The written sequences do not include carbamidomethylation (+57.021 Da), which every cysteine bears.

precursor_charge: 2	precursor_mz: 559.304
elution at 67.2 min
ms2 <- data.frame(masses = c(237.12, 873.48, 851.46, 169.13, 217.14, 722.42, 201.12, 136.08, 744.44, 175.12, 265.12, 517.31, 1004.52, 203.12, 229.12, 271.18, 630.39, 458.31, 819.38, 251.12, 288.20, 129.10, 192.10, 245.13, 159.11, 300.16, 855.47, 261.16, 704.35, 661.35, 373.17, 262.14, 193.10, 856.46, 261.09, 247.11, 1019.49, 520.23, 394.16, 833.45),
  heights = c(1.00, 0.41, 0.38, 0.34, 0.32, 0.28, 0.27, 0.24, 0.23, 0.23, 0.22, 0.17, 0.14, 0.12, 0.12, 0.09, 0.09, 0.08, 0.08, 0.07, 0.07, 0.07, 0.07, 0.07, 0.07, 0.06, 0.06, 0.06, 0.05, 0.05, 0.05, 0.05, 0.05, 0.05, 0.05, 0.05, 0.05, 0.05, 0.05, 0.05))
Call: IMENLTQIR
Chance of being right: 99%
Next best: none
PTMs: none
Formula: C47H84N14O15S
Monoisotopic mass: 1116.5961 Da
Explained intensity: 32%
Observed mass: 1116.593 Da
Fragment matches:
mz,ion
175.12,y1
288.20,y2
517.31,y4
630.39,y5
744.44,y6
873.48,y7
1004.52,y8
245.13,b2
271.18,y2-NH3
855.47,y7-H2O
856.46,y7-NH3
217.14,a2
Probably co-isolated: TYEYTAVLR [z=2] - b2 265.12, b3 394.16, y4 458.31, y6 722.42, y7 851.46

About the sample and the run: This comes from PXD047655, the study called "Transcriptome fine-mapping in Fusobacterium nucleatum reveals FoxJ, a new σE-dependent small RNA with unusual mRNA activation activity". The sample originates from Fusobacterium nucleatum subsp. nucleatum ATCC 23726. Conditions of this sample: strain: ATCC 23726; material: cells; genome: NZ_CP028109.1. Proteins were proteolysed with trypsin. MS/MS on Orbitrap Fusion, fragmentation by HCD.